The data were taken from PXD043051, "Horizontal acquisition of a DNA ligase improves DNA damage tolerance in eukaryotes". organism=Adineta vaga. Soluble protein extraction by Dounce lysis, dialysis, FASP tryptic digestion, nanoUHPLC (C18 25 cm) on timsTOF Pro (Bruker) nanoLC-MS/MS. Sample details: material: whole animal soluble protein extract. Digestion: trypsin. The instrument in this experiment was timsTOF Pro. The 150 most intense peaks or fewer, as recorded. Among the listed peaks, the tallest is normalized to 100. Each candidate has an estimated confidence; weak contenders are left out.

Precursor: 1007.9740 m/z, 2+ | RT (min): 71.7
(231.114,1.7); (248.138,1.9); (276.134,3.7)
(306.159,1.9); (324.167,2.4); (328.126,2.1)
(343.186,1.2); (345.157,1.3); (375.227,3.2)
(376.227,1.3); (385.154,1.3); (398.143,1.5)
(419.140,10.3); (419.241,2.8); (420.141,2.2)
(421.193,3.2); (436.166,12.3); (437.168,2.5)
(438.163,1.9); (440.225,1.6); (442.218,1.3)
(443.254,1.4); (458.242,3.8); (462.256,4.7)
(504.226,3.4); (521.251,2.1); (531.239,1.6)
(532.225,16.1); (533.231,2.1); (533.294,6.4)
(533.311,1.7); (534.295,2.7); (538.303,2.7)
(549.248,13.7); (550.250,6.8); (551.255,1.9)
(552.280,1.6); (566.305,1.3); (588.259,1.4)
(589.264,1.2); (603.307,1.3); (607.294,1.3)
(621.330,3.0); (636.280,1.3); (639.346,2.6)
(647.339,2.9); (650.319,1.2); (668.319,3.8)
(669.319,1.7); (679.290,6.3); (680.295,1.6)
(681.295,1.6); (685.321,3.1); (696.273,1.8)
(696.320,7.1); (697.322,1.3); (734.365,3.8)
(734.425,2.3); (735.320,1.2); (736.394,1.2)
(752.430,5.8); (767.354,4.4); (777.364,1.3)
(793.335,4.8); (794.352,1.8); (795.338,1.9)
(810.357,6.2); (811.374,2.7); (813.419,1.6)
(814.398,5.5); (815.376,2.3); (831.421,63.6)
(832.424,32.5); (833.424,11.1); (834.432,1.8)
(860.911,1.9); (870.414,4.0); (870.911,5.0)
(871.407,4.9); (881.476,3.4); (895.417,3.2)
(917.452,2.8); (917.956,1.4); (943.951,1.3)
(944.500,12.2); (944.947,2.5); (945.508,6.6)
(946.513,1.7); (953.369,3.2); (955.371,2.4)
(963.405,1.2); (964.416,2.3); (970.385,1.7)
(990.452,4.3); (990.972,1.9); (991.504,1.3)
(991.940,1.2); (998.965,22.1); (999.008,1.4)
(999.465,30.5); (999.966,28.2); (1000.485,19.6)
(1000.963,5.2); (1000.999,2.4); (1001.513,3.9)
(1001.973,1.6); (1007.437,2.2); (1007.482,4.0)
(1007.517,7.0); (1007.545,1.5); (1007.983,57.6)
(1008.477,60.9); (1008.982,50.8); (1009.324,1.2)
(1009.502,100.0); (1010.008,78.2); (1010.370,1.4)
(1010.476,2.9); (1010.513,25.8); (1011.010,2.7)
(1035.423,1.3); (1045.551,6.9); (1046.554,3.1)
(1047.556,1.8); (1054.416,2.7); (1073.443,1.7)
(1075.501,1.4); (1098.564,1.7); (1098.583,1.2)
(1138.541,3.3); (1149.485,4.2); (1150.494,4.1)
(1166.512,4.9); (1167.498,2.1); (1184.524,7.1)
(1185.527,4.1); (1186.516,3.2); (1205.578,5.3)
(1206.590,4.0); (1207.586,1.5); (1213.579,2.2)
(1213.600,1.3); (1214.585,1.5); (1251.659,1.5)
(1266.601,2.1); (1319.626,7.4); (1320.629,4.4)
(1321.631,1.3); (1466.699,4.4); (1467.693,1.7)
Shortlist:
- QFC[+57.0215]IFNC[+57.0215]TLPSNASIDK [0.99]
PTMs: carbamidomethylation on C3 and carbamidomethylation on C7
Molecular formula: C87H135N23O28S2
Theoretical neutral mass: 2013.9288 Da
Error: +2.3 ppm
Cleavages seen: 14 of 16
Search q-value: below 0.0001
Measured neutral mass: 2013.933 Da
Annotated peaks: 831.421 y8, 832.424 y8 M+1, 999.465 p-NH3²⁺, 999.966 p-NH3²⁺ M+1, 998.965 p-H2O²⁺, 532.225 b4-NH3, 549.248 b4, 436.166 b3, 944.500 y9, 833.424 y8 M+2, 419.140 b3-NH3, 1319.626 y12, 1184.524 b9, 696.320 b5, 1045.551 y10, 550.250 b4 M+1, 945.508 y9 M+1, 533.294 y5, 679.290 b5-NH3, 810.357 b6, 814.398 y8-NH3, 1205.578 y11, 870.911 y15²⁺ M+1, 871.407 y15²⁺ M+2, 1166.512 b9-H2O, 793.335 b6-NH3, 462.256 y4, 1320.629 y12 M+1, 1466.699 y13, 1185.527 b9 M+1, 870.414 y15²⁺, 1206.590 y11 M+1, 668.319 a5, 734.365 y7, 276.134 b2, 953.369 b7-NH3, 375.227 y3, 421.193 int. FC[+57.0215]I, 1046.554 y10 M+1, 647.339 y6, 534.295 y5 M+1, 1054.416 b8-NH3, 437.168 b3 M+1, 420.141 b3-NH3 M+1, 1167.498 b9-NH3, 533.231 b4-NH3 M+1, 521.251 a4, 551.255 b4 M+2, 248.138 a2, 1047.556 y10 M+2, 834.432 y8 M+3, 946.513 y9 M+2, 669.319 a5 M+1, 1467.693 y13 M+1, 970.385 b7, 813.419 y8-H2O, 531.239 b4-H2O, 680.295 b5-NH3 M+1, 1207.586 y11 M+2, 603.307 y11²⁺, 943.951 y16²⁺, 697.322 b5 M+1, 376.227 y3 M+1, 1321.631 y12 M+2